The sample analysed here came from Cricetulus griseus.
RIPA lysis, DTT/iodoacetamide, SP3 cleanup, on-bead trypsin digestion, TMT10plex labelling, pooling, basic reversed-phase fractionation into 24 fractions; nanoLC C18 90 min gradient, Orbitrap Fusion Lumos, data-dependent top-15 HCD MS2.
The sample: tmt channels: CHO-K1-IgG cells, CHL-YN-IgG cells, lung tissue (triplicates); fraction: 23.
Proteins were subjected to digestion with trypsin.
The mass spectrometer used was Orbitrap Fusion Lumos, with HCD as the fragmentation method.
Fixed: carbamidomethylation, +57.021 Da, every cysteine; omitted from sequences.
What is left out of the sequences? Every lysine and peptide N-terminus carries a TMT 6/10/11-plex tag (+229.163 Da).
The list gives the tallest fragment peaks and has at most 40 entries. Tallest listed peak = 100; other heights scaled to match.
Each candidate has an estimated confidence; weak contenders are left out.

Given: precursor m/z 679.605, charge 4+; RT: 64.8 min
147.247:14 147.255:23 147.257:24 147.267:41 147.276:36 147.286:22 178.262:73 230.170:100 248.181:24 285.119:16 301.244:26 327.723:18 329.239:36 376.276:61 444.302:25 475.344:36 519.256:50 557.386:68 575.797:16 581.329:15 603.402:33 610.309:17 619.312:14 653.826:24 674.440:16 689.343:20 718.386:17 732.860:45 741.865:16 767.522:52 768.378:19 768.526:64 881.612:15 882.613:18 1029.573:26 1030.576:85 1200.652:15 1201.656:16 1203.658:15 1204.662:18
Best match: FFGHFGDLSSASAIM[Oxidation]NNAQVK
Confidence in the match: 0.99
Elemental formula: C116[13C]8H189N29[15N]2O35S
Calculated monoisotopic mass: 2714.3892 Da
Bonds covered: 10 of 20
Explained peaks: [(230.170, "cleaved tag"), (376.276, "y1"), (475.344, "y2"), (519.256, "b7²⁺"), (575.797, "b8²⁺"), (581.329, "b3"), (603.402, "y3"), (610.309, "b9-H2O²⁺"), (619.312, "b9²⁺"), (653.826, "b10-H2O²⁺"), (674.440, "y4"), (689.343, "b11-H2O²⁺"), (718.386, "b4"), (732.860, "b12-H2O²⁺"), (741.865, "b12²⁺"), (768.378, "b13-H2O²⁺")]